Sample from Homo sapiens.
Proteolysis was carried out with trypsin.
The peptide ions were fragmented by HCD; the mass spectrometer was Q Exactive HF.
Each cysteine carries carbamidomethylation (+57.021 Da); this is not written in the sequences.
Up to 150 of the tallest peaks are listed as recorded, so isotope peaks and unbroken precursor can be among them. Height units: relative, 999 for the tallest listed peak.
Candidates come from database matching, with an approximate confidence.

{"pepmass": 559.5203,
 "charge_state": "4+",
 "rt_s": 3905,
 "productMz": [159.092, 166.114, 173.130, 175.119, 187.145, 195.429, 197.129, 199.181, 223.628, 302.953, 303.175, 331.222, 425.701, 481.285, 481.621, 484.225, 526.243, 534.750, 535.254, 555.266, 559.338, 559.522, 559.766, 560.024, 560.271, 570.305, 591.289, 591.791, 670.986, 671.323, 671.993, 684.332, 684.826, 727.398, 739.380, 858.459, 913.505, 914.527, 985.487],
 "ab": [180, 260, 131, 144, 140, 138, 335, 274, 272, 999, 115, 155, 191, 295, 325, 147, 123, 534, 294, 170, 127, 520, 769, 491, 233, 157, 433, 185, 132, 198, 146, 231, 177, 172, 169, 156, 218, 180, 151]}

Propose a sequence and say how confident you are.
#1 [-17.0265]-QIDDRKEWLTNFMEDRR [0.99]

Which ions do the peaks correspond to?
immonium W = 159.092; y2++ = 166.114; y1 = 175.119; a2 = 197.129; y3++ = 223.628; y2 = 331.222; y7++ = 484.225; y8-NH3++ = 526.243; y8++ = 534.750; y8++ M+1 = 535.254; p-NH3++++ = 555.266; p++++ = 559.522; y9++ = 591.289; y9++ M+1 = 591.791; y15+++ = 670.986; y15+++ M+1 = 671.323; y10++ = 684.332; b6 = 739.380

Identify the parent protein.
DNA topoisomerase 2-alpha (TOP2A, P11388), residues 657 to 673.

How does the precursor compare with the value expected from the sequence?
The calculated m/z equals 559.5207; accordingly, the error equals -0.8 ppm.

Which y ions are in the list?
y1, y2, y3, y7, y8, y9, y10 and y15.